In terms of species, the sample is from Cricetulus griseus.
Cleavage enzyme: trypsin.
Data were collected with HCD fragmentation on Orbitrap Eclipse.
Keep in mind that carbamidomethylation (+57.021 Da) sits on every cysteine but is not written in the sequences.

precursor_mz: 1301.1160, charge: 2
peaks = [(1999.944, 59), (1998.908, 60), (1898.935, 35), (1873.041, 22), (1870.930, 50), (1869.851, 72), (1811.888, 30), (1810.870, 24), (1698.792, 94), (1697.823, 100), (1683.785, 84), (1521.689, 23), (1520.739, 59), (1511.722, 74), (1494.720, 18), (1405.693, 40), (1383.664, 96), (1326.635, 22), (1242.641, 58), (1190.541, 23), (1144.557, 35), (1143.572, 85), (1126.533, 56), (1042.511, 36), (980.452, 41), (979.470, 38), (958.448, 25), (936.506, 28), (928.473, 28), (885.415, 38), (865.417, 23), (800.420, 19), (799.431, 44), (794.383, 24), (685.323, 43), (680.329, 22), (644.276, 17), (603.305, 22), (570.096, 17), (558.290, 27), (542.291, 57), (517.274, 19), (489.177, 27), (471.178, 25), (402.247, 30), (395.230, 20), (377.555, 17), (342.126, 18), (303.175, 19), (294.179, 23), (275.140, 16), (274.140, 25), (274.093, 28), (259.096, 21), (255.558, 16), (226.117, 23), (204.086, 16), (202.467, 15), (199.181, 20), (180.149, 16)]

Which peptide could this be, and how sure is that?
LIDNFEGEYDYVTNEGTVFTFK, 0.90

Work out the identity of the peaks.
{"y(10)": 1143.572, "y(14)": 1683.785, "y(16)": 1869.851, "y(17)": 1998.908, "y(13)": 1520.739, "y(11)": 1242.641, "y(4)": 542.291, "y(10)-17": 1126.533, "y(7)": 799.431, "y(12)": 1405.693, "y(9)": 1042.511, "y(8)": 928.473, "y(2)": 294.179, "b(5)": 603.305, "y(3)": 395.230, "a(2)": 199.181}
Probable co-eluting peptide: ETEEITSLWQGSLFNANYDVQR [z=2] - y(2) 303.175, y(3) 402.247, y(4) 517.274, y(5) 680.329, y(7) 865.417, y(11) 1326.635, y(12) 1383.664, y(13) 1511.722, y(15) 1810.870